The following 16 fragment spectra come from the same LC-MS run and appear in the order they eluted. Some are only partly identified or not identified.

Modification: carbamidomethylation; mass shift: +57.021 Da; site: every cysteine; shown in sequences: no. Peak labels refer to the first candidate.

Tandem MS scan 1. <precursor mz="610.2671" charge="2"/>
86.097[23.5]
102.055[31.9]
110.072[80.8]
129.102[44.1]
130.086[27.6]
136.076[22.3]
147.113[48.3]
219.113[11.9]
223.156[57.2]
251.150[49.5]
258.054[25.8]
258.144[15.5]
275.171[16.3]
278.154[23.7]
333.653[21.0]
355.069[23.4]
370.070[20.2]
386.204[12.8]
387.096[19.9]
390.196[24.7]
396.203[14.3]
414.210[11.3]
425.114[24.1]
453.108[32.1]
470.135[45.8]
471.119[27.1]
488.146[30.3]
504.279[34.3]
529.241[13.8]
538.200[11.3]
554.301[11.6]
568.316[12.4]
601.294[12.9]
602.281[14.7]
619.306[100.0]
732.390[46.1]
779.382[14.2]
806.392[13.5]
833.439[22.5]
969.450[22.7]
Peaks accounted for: 86.097 immonium L/I, 102.055 immonium E, 129.102 y1-H2O, 130.086 y1-NH3, 147.113 y1, 258.054 b2, 258.144 y2-NH3, 275.171 y2, 370.070 b3-NH3, 386.204 y3-NH3, 387.096 b3, 470.135 b4-H2O, 471.119 b4-NH3, 488.146 b4, 504.279 y4, 601.294 y5-H2O, 602.281 y5-NH3, 619.306 y5, 732.390 y6, 833.439 y7
Candidate sequences:
1. CN[-17.0265]ETLDTQQK, probability 75%
2. something unlisted, probability 25%

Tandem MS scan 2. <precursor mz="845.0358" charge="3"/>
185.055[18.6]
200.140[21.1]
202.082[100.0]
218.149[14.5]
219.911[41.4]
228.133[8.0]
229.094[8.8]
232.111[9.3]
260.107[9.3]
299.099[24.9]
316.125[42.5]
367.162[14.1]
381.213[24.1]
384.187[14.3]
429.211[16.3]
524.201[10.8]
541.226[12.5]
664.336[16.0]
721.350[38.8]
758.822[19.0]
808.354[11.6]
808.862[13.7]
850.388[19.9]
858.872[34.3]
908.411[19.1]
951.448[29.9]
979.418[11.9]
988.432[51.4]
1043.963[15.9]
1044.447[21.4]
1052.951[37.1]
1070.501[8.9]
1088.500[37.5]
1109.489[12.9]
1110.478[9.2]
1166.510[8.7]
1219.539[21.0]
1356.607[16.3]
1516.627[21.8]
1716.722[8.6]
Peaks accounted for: 185.055 b2-NH3, 200.140 y2-H2O, 202.082 b2, 218.149 y2, 228.133 int NL, 229.094 int NN, 232.111 int CV-CO, 260.107 int CV, 299.099 b3-NH3, 316.125 b3, 381.213 y3, 429.211 b4, 541.226 b5-NH3, 664.336 y6, 721.350 y7, 758.822 y13++, 808.354 y14++, 808.862 y14++ isotope, 850.388 y8, 858.872 y15++, 908.411 y16++, 951.448 y9, 979.418 y17-H2O++, 988.432 y17++, 1044.447 y18-NH3++, 1052.951 y18++, 1070.501 y10-H2O, 1088.500 y10, 1109.489 y19++, 1166.510 y20++, 1219.539 y11, 1356.607 y12, 1516.627 y13, 1716.722 y15
Candidate sequences:
1. SNNLECVTVCHMHTEGPGEYAK, probability 99%
Molecular formula: C104H161N31O37S3; Theoretical neutral mass: 2532.0832 Da; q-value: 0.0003

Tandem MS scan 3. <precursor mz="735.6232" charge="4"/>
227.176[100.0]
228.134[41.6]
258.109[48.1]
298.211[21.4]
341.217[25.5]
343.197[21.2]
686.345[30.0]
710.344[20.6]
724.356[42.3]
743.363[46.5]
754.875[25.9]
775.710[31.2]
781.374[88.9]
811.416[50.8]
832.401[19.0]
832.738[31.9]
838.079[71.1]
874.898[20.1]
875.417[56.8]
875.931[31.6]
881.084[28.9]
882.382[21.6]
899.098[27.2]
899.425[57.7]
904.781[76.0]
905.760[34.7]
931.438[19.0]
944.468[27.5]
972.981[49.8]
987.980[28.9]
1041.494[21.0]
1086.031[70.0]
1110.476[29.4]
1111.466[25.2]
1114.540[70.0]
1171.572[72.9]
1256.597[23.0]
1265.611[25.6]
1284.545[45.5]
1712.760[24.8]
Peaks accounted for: 227.176 b2, 228.134 int IN, 258.109 int AEG, 298.211 b3, 724.356 y19+++, 743.363 y20+++, 754.875 y13++, 781.374 y21+++, 811.416 y7, 838.079 y23+++, 875.931 y15++, 881.084 y24+++, 904.781 y25+++, 944.468 y16++, 972.981 y17++, 1086.031 y19++, 1114.540 y20++, 1171.572 y21++, 1256.597 y23++, 1265.611 y11
Candidate sequences:
1. LLAEGINGPEGHELSRPEEVEAEAVHR picked at isotope +1, probability 85%
2. something unlisted, probability 15%
Molecular formula: C125H200N38O44; Theoretical neutral mass: 2937.4581 Da; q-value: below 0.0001

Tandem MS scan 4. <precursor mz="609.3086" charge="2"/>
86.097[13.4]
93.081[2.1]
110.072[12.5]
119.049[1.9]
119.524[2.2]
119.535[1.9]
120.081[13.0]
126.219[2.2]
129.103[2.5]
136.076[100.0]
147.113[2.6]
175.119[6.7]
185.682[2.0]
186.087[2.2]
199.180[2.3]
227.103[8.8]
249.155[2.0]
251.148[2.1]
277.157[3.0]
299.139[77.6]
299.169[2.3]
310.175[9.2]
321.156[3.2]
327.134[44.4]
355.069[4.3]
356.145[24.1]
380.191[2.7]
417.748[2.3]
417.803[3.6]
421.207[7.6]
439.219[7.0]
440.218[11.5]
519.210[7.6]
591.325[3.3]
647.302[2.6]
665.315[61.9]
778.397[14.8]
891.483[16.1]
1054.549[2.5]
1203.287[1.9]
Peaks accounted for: 86.097 immonium L/I, 129.103 y1-H2O, 136.076 immonium Y, 147.113 y1, 227.103 int PE, 277.157 int YL, 299.139 a2, 310.175 y2, 327.134 b2, 356.145 int PEE, 421.207 y3-H2O, 439.219 y3, 440.218 b3, 519.210 int PEEY, 647.302 y5-H2O, 665.315 y5, 778.397 y6, 891.483 y7, 1054.549 y8
Candidate sequences:
1. YYLLPEEYK, probability 99%
Molecular formula: C60H84N10O17; Theoretical neutral mass: 1216.6016 Da; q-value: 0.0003

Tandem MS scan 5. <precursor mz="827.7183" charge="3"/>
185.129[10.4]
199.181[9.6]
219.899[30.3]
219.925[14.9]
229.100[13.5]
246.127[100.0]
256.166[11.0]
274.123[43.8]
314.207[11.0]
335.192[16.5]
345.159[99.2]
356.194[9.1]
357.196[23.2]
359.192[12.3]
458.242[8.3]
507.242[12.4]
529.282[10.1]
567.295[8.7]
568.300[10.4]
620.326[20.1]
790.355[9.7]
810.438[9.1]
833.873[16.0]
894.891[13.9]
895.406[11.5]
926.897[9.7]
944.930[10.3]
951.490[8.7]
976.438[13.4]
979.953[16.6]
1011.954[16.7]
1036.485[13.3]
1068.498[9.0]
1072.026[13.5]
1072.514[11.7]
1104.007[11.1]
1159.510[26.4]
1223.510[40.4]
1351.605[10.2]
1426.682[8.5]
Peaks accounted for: 185.129 int LA, 229.100 int PM, 246.127 a2, 256.166 int ALA, 274.123 b2, 335.192 y3, 345.159 b3, 357.196 int PMK, 458.242 b4, 507.242 y5, 529.282 b5, 620.326 y6, 790.355 y14++, 833.873 y15++, 926.897 y17++, 976.438 y18++, 979.953 y19-CH4SO++, 1011.954 y19++, 1068.498 y20++, 1104.007 y21++, 1159.510 y11-CH4SO, 1223.510 y11, 1351.605 y12
Candidate sequences:
1. CLALAVADSPMKPDEM[+15.9949]DLGDSTK picked at isotope +1, probability 98%
Molecular formula: C102H170N26O39S3; Theoretical neutral mass: 2479.1281 Da; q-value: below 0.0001

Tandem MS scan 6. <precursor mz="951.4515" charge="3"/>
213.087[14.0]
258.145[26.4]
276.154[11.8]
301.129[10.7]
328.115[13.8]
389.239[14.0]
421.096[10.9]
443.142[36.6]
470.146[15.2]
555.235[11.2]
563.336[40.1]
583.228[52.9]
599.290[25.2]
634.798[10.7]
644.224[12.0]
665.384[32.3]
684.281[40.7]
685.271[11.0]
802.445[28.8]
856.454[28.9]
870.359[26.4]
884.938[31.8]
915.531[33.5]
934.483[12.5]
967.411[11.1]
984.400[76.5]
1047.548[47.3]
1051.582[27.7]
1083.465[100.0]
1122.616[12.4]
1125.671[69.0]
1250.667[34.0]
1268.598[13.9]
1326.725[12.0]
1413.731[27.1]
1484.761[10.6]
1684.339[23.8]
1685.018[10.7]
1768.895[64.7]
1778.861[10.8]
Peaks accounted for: 213.087 int PD, 258.145 y2-H2O, 276.154 y2, 301.129 int WN, 328.115 int PDD, 389.239 y3, 443.142 int PDDD, 470.146 b4, 555.235 a5, 563.336 y9++, 583.228 b5, 665.384 y5, 684.281 b6, 802.445 y6, 870.359 b7, 884.938 y16++, 915.531 y7, 934.483 y17++, 984.400 b8, 1083.465 b9, 1125.671 y9, 1326.725 y12, 1768.895 y16
Candidate sequences:
1. DGCHLTWNVPDDDGGSPILHYIIEK picked at isotope +1, probability 99%
Molecular formula: C126H187N33O41S; Theoretical neutral mass: 2850.3283 Da; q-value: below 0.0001

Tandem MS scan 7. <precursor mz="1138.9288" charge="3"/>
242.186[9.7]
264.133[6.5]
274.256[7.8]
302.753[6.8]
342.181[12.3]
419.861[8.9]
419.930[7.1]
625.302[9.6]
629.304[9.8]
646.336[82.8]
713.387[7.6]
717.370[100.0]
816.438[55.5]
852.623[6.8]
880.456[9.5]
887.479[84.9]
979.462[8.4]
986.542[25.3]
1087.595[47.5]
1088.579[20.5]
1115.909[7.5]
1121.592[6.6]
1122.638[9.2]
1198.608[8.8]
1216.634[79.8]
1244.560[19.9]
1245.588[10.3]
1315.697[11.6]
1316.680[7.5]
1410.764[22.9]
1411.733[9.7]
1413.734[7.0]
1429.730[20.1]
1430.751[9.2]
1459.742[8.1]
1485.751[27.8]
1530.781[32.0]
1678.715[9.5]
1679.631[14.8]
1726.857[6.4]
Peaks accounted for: 242.186 b2, 342.181 int PPF, 629.304 y5-NH3, 646.336 y5, 717.370 y6, 816.438 y7, 887.479 y8, 986.542 y9, 1087.595 y10, 1198.608 y11-H2O, 1216.634 y11, 1315.697 y12, 1411.733 y13-H2O, 1429.730 y13, 1485.751 b14, 1530.781 y14
Candidate sequences:
1. LKPPFPADVGVFGCPTTVTNVETVAVAPTICR picked at isotope +1, probability 90%
Molecular formula: C153H245N39O45S2; Theoretical neutral mass: 3412.7523 Da; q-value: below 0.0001

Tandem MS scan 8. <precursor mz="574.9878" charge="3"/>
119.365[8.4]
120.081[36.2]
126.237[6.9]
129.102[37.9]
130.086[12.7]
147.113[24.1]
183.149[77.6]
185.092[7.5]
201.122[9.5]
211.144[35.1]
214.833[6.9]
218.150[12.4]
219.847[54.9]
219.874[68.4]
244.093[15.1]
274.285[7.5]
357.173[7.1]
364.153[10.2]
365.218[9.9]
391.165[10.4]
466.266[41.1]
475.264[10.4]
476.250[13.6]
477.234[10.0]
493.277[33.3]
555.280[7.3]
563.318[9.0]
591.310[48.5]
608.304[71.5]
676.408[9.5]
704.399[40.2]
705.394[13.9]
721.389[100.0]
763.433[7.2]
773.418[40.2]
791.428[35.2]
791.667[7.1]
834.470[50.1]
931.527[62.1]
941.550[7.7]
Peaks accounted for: 120.081 immonium F, 129.102 y1-H2O, 130.086 y1-NH3, 147.113 y1, 185.092 int SP, 201.122 y2-NH3, 211.144 b2-NH3, 218.150 y2, 244.093 int DQ, 364.153 int ESF, 365.218 y3, 391.165 int DQF, 466.266 y8++, 475.264 y4-H2O, 476.250 y4-NH3, 477.234 int ESFL, 493.277 y4, 563.318 a5, 591.310 b5, 608.304 y5, 676.408 a6, 704.399 b6, 721.389 y6, 763.433 a7, 773.418 b7-H2O, 791.428 b7, 834.470 y7, 931.527 y8
Candidate sequences:
1. KVESFLSPLIDQFAK picked at isotope +1, probability 99%
Molecular formula: C81H128N18O23; Theoretical neutral mass: 1720.9400 Da; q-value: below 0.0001

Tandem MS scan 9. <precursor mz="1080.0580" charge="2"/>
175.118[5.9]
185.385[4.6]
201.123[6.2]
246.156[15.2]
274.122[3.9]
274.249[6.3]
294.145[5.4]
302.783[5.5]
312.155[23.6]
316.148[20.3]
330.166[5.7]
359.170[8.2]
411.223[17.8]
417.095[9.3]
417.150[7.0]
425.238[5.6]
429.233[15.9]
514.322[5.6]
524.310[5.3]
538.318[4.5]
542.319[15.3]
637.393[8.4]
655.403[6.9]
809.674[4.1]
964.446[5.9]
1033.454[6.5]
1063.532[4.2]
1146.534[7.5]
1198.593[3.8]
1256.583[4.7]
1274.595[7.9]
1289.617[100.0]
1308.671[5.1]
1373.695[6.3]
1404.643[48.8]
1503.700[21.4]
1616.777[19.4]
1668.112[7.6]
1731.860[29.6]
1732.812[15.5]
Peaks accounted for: 175.118 y1, 201.123 a2, 246.156 y2, 312.155 b3-H2O, 330.166 b3, 411.223 b4-H2O, 425.238 int LVDP, 429.233 b4, 514.322 a5, 524.310 b5-H2O, 542.319 b5, 637.393 b6-H2O, 655.403 b6, 964.446 y8, 1289.617 y11, 1404.643 y12, 1503.700 y13, 1616.777 y14
Candidate sequences:
1. EVTVLLVDPEVAQEFQDAR picked at isotope +1, probability 99%
Molecular formula: C95H152N24O33; Theoretical neutral mass: 2157.0954 Da; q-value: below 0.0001

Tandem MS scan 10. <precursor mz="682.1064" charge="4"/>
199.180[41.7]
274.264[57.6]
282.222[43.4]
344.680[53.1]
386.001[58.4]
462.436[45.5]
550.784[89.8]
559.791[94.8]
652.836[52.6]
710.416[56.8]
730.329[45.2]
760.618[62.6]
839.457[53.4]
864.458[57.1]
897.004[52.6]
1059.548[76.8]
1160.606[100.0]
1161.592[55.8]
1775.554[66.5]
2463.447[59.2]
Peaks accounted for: 344.680 b7++, 559.791 b11-H2O++, 652.836 b13-H2O++, 710.416 y6, 839.457 y7, 1059.548 y9, 1160.606 y10
Candidate sequences:
1. GATHLAHVFTTVSEITGYEAEHLLK picked at isotope +1, probability 60%
2. something unlisted, probability 40%

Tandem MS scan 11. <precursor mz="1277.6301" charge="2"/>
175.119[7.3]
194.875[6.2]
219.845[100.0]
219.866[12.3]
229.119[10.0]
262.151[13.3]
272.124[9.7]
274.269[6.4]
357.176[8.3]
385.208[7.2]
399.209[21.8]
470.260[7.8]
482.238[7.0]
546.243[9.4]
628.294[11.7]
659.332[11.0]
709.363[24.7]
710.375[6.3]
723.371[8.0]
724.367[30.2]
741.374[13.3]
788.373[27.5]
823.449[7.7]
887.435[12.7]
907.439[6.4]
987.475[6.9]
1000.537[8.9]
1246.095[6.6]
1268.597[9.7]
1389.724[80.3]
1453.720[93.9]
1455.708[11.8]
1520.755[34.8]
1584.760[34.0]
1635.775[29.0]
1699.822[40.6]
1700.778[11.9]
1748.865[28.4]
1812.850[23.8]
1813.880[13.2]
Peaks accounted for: 175.119 y1, 229.119 int DL, 262.151 y2, 272.124 b3, 357.176 int LDQ, 385.208 b4, 399.209 y3, 470.260 int LDQL, 546.243 y4, 628.294 b6, 659.332 y5, 723.371 b7-H2O, 724.367 b7-H2O isotope, 741.374 b7, 788.373 y6, 887.435 y7, 1268.597 prec-NH3++, 1389.724 y12-CH4SO, 1453.720 y12, 1520.755 y13-CH4SO, 1584.760 y13, 1748.865 b16-NH3, 1812.850 y15
Candidate sequences:
1. GVDLDQLLDMPNNQLVELM[+15.9949]HSR picked at isotope +1, probability 99%
Molecular formula: C107H177N31O37S2; Theoretical neutral mass: 2552.2363 Da; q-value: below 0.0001

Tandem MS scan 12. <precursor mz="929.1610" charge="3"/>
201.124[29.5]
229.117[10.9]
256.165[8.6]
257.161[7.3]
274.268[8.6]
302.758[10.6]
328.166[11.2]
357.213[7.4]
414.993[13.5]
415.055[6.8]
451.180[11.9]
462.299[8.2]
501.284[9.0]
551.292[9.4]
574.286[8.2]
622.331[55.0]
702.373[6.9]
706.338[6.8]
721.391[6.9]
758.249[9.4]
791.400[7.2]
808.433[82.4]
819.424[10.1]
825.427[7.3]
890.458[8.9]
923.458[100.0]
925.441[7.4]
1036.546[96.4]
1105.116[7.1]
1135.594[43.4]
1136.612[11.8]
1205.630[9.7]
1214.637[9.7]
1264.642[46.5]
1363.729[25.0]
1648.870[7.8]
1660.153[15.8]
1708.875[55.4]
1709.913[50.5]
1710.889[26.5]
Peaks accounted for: 201.124 int VT, 229.117 int DI, 256.165 b3, 257.161 y2-NH3, 357.213 b4, 451.180 int TSFD, 551.292 y4, 574.286 int PFTVE, 622.331 y5, 702.373 b14-NH3++, 706.338 b7, 721.391 y6, 791.400 y7-NH3, 808.433 y7, 819.424 b8, 890.458 b9, 923.458 y8, 1036.546 y9, 1135.594 y10, 1205.630 y22-NH3++, 1264.642 y11, 1363.729 y12, 1648.870 b16, 1708.875 y15
Candidate sequences:
1. VGVTSFDIAGKPFTVEVIDSVANYVR picked at isotope +2, probability 99%
Molecular formula: C127H199N31O39; Theoretical neutral mass: 2782.4541 Da; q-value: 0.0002

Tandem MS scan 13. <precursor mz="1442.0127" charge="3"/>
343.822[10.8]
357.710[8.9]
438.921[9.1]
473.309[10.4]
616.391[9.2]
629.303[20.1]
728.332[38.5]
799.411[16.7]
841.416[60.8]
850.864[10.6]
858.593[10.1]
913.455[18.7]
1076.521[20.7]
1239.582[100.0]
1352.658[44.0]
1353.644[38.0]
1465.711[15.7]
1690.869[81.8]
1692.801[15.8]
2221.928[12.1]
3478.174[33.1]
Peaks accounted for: 629.303 y5, 728.332 b7, 799.411 y7, 841.416 b8, 913.455 y8, 1076.521 y9, 1239.582 y10, 1352.658 y11, 1690.869 y14
Candidate sequences:
1. LSHGFGEIPEFSWYQQIEM[+15.9949]GYDPQLIYYNGIGYSFR picked at isotope +3, probability 85%
2. something unlisted, probability 15%
Molecular formula: C203H278N46O58S; Theoretical neutral mass: 4319.9939 Da; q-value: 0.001

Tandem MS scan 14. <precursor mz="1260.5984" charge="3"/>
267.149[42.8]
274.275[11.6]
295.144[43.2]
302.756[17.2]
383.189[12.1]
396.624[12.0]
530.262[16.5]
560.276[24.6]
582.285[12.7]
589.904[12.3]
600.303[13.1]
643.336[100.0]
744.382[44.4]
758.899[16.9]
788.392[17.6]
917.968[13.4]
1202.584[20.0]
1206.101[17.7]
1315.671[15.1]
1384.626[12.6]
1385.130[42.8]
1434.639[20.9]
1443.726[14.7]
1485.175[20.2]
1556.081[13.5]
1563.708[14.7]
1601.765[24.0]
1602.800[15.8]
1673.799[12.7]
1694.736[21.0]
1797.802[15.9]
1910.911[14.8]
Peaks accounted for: 267.149 a2, 295.144 b2, 560.276 y5, 788.392 y7, 1385.130 y25++, 1434.639 y26++, 1485.175 y27++, 1601.765 b30-H2O++, 1797.802 y16, 1910.911 y17
Candidate sequences:
1. FFVSSGSVTVNEDSSVQVLAEEAHN[+0.9840]IEDIDANEAR, probability 35%
2. FFVSSGSVTVNEDSSVQVLAEEAHNIEDIDANEAR picked at isotope +1, probability 10%
3. FFVSSGSVTVN[+0.9840]EDSSVQVLAEEAHNIEDIDANEAR, probability 5%
4. something unlisted, probability 50%

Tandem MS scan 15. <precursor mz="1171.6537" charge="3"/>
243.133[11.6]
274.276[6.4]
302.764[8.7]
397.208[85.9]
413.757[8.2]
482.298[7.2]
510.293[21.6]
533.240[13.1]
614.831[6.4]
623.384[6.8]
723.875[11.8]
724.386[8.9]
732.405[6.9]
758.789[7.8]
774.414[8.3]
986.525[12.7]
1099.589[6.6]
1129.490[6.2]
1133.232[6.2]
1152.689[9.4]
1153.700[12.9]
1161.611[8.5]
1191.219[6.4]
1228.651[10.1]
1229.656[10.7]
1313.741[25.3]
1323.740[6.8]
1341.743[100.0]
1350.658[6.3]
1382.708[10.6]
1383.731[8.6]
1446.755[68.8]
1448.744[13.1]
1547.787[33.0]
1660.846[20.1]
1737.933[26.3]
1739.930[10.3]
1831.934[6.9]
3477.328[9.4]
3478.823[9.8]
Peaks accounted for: 243.133 b2, 397.208 int PLAD, 510.293 int PLADI, 614.831 b10++, 723.875 y12++, 732.405 y6, 986.525 b8, 1228.651 b10, 1229.656 b10 isotope, 1313.741 a11, 1323.740 b11-H2O, 1341.743 b11, 1446.755 y12, 1547.787 y13, 1737.933 b15
Candidate sequences:
1. ELLPVYRDEIIPLADIITPNQFEVELLTEK picked at isotope +2, probability 90%
Molecular formula: C162H260N36O50; Theoretical neutral mass: 3509.8909 Da; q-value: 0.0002

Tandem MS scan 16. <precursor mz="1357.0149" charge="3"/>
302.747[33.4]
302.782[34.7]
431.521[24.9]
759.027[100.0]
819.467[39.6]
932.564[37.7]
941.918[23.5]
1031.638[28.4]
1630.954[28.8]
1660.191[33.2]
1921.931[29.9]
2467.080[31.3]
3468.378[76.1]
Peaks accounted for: 819.467 y7, 932.564 y8, 1031.638 y9
Candidate sequences:
1. STYPGSSDHVIDFQSWIGSLTHSFDSLAVLPSILSFR picked at isotope +2, probability 60%
2. something unlisted, probability 40%

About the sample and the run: The sample derives from Drosophila melanogaster. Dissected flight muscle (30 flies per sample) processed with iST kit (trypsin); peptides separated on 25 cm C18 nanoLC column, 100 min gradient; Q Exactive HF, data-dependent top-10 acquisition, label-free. Experimental condition: material: flight muscle. Enzymatic digestion was performed using trypsin. Note that the data were acquired on Q Exactive HF with HCD fragmentation.